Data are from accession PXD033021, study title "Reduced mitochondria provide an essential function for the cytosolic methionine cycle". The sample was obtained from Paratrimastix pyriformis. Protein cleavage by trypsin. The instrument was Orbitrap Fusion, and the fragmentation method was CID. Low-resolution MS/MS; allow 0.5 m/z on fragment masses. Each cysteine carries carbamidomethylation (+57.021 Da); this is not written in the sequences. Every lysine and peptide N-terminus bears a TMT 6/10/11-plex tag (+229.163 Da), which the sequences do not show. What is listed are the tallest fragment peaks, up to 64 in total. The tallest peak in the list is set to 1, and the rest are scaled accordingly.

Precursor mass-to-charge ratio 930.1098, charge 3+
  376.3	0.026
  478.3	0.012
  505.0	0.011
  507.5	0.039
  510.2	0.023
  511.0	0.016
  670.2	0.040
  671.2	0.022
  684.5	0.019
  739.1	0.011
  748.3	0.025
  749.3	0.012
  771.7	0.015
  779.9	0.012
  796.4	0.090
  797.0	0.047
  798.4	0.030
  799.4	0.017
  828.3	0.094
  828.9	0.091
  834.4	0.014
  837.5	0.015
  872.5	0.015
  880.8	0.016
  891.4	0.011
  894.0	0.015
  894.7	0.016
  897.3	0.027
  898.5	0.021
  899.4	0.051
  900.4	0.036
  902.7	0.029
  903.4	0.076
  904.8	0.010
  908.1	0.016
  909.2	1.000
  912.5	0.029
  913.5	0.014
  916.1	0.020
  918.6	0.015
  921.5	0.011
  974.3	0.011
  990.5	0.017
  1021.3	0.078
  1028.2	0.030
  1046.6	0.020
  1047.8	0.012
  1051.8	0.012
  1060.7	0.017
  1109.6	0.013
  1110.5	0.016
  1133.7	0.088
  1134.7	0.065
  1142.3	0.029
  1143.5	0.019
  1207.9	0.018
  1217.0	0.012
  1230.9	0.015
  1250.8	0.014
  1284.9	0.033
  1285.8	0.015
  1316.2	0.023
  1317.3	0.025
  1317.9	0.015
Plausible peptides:
#1 QM[+15.9949]AGDRDCITFDSFTQYMK [99%]
Modifications: oxidation on M2
Theoretical neutral mass: 2787.3072 Da
Explained intensity: 22%
Bond coverage: 8 of 18
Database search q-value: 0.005
Protein match: Alpha-actinin A (PAPYR_10900, A0ABQ8U4V7)
Protein positions: 1469-1487
Protein's organism: Paratrimastix pyriformis
Observed mass: 2787.308 Da
Residues whose order the peaks leave open: Q1-D5, R6-D7, C8-D12, Y17-M18
Annotation: y1 +K at 376.3; y3 +YM at 670.2; y4 +Q at 798.4; y5 +T at 899.4; y6 +F at 1046.6; b5 at 748.3; b7++ +RD at 510.2; b12++ at 828.3; y11-H2O++ at 796.4; y7 or y17-H2O++ at 1133.7; y3 isotope at 671.2; b5 isotope at 749.3; y4 isotope at 799.4; y5 isotope at 900.4; y6 isotope at 1047.8